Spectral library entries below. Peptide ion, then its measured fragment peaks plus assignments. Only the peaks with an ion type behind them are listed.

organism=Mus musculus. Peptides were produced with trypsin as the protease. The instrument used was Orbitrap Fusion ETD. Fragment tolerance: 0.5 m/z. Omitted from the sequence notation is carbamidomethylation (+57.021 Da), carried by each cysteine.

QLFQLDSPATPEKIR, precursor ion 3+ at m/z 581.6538
[499.97,40] y9++
[557.42,47] y10++
[575.91,100] precursor-H2O+++
[614.05,41] y11++
[642.24,10] y5
[678.09,22] y12++
[728.33,10] b13++ or b6-NH3
[751.48,32] y13++
Assignment confidence: 0.99